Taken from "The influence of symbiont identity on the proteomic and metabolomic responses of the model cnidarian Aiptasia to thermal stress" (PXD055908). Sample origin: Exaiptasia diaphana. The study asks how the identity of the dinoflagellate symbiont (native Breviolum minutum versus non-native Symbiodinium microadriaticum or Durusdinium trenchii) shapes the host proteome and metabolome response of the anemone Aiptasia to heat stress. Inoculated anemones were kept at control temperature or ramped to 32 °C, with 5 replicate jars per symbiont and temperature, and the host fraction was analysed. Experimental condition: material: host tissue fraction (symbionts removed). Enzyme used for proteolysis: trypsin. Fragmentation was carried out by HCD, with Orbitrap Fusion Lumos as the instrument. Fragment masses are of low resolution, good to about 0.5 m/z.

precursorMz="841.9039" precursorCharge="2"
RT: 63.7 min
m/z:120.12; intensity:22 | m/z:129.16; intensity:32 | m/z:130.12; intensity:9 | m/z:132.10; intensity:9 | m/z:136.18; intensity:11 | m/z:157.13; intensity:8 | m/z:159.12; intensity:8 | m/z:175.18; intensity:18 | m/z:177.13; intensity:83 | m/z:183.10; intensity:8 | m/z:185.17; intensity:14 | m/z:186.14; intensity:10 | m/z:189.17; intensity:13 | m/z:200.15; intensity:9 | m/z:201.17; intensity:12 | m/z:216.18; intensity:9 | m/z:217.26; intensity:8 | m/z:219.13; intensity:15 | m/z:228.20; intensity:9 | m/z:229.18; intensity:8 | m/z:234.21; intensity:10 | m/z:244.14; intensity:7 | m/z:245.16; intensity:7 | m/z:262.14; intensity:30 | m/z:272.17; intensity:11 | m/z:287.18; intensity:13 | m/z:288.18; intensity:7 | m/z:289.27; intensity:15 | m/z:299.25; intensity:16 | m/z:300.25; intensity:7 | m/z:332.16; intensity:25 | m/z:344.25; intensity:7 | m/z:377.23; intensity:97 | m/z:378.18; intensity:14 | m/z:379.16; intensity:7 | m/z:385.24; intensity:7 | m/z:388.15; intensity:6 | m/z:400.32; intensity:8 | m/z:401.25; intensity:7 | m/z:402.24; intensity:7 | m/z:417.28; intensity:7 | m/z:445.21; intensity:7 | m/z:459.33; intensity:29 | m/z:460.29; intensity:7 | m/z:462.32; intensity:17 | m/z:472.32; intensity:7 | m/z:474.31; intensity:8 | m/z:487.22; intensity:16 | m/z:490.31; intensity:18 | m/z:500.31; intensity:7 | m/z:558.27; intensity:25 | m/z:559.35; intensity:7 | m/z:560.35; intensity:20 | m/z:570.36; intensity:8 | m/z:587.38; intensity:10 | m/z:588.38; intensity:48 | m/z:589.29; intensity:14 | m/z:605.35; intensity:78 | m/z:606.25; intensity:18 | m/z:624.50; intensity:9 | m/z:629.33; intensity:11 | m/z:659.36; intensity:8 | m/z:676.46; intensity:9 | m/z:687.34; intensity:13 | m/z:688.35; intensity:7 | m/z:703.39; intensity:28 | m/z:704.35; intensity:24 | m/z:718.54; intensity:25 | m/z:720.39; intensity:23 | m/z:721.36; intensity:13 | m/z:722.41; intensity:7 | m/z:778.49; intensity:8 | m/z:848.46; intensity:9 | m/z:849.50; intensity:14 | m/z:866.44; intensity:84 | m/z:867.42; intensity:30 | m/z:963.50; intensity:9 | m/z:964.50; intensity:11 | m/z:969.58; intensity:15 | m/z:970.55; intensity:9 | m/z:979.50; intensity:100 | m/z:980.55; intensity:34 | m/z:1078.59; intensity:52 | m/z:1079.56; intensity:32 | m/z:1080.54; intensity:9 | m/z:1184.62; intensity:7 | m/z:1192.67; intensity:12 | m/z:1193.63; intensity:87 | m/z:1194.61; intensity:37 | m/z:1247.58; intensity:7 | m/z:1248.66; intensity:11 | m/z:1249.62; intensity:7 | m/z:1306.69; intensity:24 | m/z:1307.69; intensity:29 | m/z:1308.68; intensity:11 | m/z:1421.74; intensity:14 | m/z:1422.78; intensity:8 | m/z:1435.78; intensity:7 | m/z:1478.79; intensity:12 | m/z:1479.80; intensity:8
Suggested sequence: [+57.0215]-FGDIDVIYDEGIGGR [favoured]
Precursor neutral mass: 1681.793 Da
Fragment assignments: {"y1": 175.18, "y3": 289.27, "y4": 402.24, "y5": 459.33, "y6": 588.38, "y7": 703.39, "y8": 866.44, "y9": 979.50, "y10": 1078.59, "y11": 1193.63, "y12": 1306.69, "y13": 1421.74, "y14": 1478.79, "b2": 262.14, "b3": 377.23, "b4": 490.31, "b5": 605.35, "b6": 704.35, "y1-H2O": 157.13, "y3-NH3": 272.17, "y4-NH3": 385.24, "y6-H2O": 570.36, "y8-H2O": 848.46, "b2-H2O": 244.14, "b4-H2O": 472.32, "b5-H2O": 587.38, "a1": 177.13, "a2": 234.21, "a4": 462.32, "a6": 676.46, "imm F": 120.12, "imm Y": 136.18, "b3 M+1": 378.18, "y5 M+1": 460.29, "y6 M+1": 589.29, "b5 M+1": 606.25, "y8 M+1": 867.42, "y10 M+1": 1079.56, "y11 M+1": 1194.61, "y13 M+1": 1422.78, "y14 M+1": 1479.80}